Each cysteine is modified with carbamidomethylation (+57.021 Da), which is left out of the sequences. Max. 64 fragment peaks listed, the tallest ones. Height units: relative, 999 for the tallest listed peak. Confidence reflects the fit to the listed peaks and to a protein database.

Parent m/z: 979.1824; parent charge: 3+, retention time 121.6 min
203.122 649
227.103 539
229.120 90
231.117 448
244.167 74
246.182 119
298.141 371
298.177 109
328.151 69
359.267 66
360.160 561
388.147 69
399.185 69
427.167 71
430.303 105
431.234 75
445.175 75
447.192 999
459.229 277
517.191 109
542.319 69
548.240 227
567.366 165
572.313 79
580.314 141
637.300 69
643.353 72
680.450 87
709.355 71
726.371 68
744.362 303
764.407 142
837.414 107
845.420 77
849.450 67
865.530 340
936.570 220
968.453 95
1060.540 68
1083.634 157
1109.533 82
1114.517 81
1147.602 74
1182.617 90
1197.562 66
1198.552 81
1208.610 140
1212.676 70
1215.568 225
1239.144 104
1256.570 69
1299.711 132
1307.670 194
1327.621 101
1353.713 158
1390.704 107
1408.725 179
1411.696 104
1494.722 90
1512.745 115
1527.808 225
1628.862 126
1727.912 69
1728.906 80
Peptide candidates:
1. MVEVLAEEAHVVTPMSEFAGQIHAIVK (firm, 99%)
Elemental formula: C131H211N33O39S2 | Theoretical neutral mass: 2934.4983 Da | Matched intensity: 53% | Cleavages seen: 19 of 26 | Observed mass: 2934.525 Da | Order not shown by the fragments: M1-V2, E7-H10, P14-M15, G20-Q21, V26-K27
Peaks accounted for:
203.122	a2
229.120	VE internal
231.117	b2
246.182	y2
298.177	VTP internal
359.267	y3
360.160	b3
430.303	y4
431.234	a4
445.175	PMSE internal
459.229	b4
542.319	y10++
567.366	y5
572.313	b5
643.353	b6
680.450	y6
764.407	y14++
865.530	y8
936.570	y9
1083.634	y10
1109.533	b10
1182.617	y22++
1208.610	b11
1212.676	y11
1239.144	y23++
1299.711	y12
1307.670	b12
1390.704	b13-H2O
1408.725	b13
1527.808	y14
1628.862	y15
1727.912	y16
1728.906	y16 isotope

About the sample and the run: The biological material was derived from Nematostella vectensis. Sample conditions: material: whole polyps (3 females pooled); strain: North Carolina population; treatment: control (20 °C, normal conditions). Proteins were cut into peptides with trypsin. How were the spectra acquired? On Q Exactive, using HCD.